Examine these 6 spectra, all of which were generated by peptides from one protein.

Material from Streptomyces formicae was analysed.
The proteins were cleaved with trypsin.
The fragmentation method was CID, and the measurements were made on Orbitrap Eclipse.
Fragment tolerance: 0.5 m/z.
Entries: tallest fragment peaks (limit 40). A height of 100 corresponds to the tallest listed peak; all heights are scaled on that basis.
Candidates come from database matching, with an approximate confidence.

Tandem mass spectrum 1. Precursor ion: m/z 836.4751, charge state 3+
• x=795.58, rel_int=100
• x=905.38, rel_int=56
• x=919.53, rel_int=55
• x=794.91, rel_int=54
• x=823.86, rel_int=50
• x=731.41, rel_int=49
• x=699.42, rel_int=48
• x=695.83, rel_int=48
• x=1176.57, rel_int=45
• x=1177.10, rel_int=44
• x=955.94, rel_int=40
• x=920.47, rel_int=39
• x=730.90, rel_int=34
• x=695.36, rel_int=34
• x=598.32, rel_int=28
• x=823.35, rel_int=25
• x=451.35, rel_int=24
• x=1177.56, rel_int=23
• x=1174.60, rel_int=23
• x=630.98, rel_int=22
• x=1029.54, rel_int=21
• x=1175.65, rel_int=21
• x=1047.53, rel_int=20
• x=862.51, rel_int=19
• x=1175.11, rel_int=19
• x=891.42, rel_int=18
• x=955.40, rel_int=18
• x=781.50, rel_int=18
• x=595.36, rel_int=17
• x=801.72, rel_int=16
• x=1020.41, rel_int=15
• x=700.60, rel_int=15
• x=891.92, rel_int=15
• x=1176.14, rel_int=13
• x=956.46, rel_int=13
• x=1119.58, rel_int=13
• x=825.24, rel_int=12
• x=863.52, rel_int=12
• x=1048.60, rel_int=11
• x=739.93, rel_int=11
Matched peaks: y1 +K[+304.2071] = 451.35, y2 +F = 598.32, y3 +T = 699.42, y4 +Y = 862.51, y5 +G = 919.53, y6 +Q = 1047.53, b5++ = 595.36, b6++ +A = 630.98, b7++ +E = 695.83, b8++ +A = 731.41, b9++ +Q = 794.91, b10++ +G = 823.86, b11++ +Y = 905.38, b12++ +T = 955.94, y6-H2O or b13++ = 1029.54, y3 13C = 700.60, y4 13C = 863.52, y5 13C = 920.47, y6 13C = 1048.60
Proposed peptide: [+304.2071]-K[+304.2071]FAAYAEAQGYTFK[+304.2071] [near certain, 99%]

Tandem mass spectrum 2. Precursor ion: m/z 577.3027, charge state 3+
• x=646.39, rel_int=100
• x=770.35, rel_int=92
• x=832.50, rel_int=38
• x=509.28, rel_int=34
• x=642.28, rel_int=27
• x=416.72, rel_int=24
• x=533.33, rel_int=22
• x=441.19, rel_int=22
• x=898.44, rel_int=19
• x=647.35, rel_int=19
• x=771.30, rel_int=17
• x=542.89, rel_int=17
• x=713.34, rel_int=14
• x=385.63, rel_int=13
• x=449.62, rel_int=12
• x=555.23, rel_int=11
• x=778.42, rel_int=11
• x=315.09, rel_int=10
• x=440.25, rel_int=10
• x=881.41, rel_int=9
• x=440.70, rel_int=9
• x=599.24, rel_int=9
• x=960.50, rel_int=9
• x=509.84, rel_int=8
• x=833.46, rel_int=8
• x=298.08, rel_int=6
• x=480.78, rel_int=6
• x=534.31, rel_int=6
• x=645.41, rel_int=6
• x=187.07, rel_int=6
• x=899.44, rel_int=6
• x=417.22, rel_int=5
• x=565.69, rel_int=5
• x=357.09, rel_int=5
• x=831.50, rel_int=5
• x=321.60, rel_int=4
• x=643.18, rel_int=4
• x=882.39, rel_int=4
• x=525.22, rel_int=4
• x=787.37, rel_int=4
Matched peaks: y3 +QHR = 440.25, y4 +D = 555.23, y5 +S = 642.28, y5++ = 321.60, y6 +A = 713.34, y6++ = 357.09, y7 +G = 770.35, y7++ = 385.63, y8 +Q = 898.44, y8++ = 449.62, y9++ +W = 542.89, y10++ +I = 599.24, b2 +[+304.2071]-LD = 533.33, b3 +I = 646.39, b4 +W = 832.50, b4++ = 416.72, b5 +Q = 960.50, b5++ = 480.78, b6++ +G = 509.28, b11++ = 778.42, y8-NH3 = 881.41, y8-H2O++ = 440.70, b2 13C = 534.31, y5 13C = 643.18, b3 13C = 647.35, y7 13C = 771.30, b4 13C = 833.46, y8-NH3 13C = 882.39, y8 13C = 899.44
Proposed peptide: [+304.2071]-LDIWQGASDQHR [near certain, 99%]

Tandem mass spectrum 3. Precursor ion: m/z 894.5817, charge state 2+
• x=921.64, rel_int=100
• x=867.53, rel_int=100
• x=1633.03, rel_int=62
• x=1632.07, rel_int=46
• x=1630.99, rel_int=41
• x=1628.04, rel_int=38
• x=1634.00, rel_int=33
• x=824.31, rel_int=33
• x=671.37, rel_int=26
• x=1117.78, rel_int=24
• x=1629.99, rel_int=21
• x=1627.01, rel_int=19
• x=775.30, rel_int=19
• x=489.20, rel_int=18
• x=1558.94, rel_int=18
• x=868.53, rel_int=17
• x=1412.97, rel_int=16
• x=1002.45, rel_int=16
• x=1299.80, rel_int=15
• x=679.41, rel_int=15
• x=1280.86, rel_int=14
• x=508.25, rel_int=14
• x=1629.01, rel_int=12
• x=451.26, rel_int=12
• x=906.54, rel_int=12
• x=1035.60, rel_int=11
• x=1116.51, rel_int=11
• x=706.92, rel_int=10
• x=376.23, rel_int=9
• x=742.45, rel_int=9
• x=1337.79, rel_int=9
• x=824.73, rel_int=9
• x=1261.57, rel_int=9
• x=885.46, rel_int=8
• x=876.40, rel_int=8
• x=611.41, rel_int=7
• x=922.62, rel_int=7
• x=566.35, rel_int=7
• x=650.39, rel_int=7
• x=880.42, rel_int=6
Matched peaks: y1 +K[+304.2071] = 451.26, y2 +G = 508.25, y3 +Y = 671.37, y5 +PV = 867.53, y6 +K[+304.2071] = 1299.80, y6++ = 650.39, y7 +L = 1412.97, y7++ = 706.92, b1 +[+304.2071]-A = 376.23, b2 +L = 489.20, b3 +K[+304.2071] = 921.64, b5 +PV = 1117.78, b6 +Y = 1280.86, b7 +G = 1337.79, precursor-H2O++ = 885.46, y5 13C = 868.53, b3 13C = 922.62
Proposed peptide: [+304.2071]-ALK[+304.2071]PVYGK[+304.2071] [near certain, 99%]

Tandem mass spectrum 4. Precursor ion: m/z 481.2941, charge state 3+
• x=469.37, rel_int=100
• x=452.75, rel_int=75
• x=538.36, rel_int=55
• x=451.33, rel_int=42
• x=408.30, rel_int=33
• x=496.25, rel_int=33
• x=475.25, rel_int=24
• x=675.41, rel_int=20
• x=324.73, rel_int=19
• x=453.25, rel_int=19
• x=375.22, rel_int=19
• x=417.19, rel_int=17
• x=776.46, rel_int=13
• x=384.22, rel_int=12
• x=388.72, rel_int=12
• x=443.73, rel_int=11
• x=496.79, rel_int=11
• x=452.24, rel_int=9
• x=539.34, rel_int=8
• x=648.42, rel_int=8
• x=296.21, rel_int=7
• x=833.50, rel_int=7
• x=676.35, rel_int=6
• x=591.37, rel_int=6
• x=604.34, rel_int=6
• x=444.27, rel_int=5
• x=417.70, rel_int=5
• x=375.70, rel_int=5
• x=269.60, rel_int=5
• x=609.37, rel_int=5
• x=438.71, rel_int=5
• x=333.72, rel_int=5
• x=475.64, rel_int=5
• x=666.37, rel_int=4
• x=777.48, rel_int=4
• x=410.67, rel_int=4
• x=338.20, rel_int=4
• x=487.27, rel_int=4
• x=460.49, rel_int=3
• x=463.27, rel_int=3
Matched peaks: y1 +K[+304.2071] = 451.33, y2 +S = 538.36, y3 +A = 609.37, y4 +G = 666.37, y4++ = 333.72, y5++ +T = 384.22, b2 +[+304.2071]-WL = 604.34, b3 +A = 675.41, b4 +T = 776.46, b4++ = 388.72, b5 +G = 833.50, b5++ = 417.19, b6++ +A = 452.75, b7++ +S = 496.25, y3-H2O = 591.37, y4-H2O = 648.42, y4-H2O++ = 324.73, y5-H2O++ = 375.22, b5-H2O++ = 408.30, b6-H2O++ = 443.73, b7-H2O++ = 487.27, a1 = 463.27, precursor-H2O+++ = 475.25, y1 13C = 452.24, y2 13C = 539.34, b3 13C = 676.35, b4 13C = 777.48
Proposed peptide: [+304.2071]-WLATGASK[+304.2071] [near certain, 99%]

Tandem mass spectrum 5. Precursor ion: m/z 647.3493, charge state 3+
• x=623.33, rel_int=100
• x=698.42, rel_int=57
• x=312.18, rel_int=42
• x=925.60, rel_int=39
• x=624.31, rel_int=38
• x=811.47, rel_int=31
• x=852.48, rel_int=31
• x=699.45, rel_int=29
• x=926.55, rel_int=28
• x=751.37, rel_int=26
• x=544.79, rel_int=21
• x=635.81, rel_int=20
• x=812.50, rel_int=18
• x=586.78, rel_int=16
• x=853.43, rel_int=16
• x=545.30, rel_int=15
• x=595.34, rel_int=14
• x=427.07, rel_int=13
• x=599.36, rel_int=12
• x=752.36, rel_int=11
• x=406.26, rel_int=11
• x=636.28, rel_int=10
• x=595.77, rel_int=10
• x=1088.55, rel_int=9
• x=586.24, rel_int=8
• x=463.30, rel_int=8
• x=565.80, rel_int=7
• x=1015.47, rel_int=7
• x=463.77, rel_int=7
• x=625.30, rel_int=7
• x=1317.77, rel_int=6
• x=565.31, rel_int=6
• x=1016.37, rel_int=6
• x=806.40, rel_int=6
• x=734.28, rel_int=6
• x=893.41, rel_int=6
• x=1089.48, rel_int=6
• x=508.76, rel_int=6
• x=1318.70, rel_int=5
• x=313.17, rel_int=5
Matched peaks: y2 +HR = 312.18, y5 +PVD = 623.33, y6 +Q = 751.37, y7 +T = 852.48, y8 +Y = 1015.47, y9++ +N = 565.31, b2 +[+304.2071]-FF = 599.36, b3 +V = 698.42, b4 +L = 811.47, b4++ = 406.26, b5 +N = 925.60, b5++ = 463.30, b6 +Y = 1088.55, b6++ = 544.79, b7++ +T = 595.34, b8 +Q = 1317.77, y6-NH3 = 734.28, b7-H2O++ = 586.24, y3 or y7++ = 427.07, y5 13C = 624.31, b3 13C = 699.45, y6 13C = 752.36, b4 13C = 812.50, y7 13C = 853.43, b5 13C = 926.55, b6 13C = 1089.48, b8 13C = 1318.70
Proposed peptide: [+304.2071]-FFVLNYTQPVDHR [near certain, 99%]

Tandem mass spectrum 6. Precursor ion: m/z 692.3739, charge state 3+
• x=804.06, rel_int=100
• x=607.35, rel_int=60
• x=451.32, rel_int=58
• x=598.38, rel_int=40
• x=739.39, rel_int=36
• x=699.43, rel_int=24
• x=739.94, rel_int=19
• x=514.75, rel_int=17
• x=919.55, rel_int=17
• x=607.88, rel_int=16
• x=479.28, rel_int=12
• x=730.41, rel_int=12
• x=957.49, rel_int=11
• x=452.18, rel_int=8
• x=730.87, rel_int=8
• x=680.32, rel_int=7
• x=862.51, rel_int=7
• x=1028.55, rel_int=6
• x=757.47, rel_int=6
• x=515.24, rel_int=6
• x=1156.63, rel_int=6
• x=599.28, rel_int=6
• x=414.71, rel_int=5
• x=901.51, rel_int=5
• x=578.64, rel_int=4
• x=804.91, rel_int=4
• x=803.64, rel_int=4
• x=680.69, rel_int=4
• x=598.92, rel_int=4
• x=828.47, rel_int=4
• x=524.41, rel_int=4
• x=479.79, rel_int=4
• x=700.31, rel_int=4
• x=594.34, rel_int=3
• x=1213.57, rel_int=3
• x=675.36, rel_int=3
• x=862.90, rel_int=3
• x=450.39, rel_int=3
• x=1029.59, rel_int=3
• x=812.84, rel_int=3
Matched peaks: y1 +K[+304.2071] = 451.32, y2 +F = 598.38, y3 +T = 699.43, y4 +Y = 862.51, y5 +G = 919.55, y6++ +Q = 524.41, b3 +[+304.2071]-FAA = 594.34, b4 +Y = 757.47, b5 +A = 828.47, b6 +E = 957.49, b6++ = 479.28, b7 +A = 1028.55, b7++ = 514.75, b8 +Q = 1156.63, b9 +G = 1213.57, b9++ = 607.35, b11++ +YT = 739.39, y5-H2O = 901.51, b11-H2O++ = 730.41, b12-H2O++ = 804.06, y1 13C = 452.18, y3 13C = 700.31
Proposed peptide: [+304.2071]-FAAYAEAQGYTFK[+304.2071] [near certain, 99%]

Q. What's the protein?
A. Secreted tripeptidyl aminopeptidase (KY5_2903c, A0A291Q868).

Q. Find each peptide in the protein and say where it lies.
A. FFVLNYTQPVDHR (73-85), LDIWQGASDQHR (154-165), ALKPVYGK (169-176), WLATGASK (178-185), KFAAYAEAQGYTFK (254-267), FAAYAEAQGYTFK (255-267).

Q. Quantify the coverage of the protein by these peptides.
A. 55 of 483 residues (11%).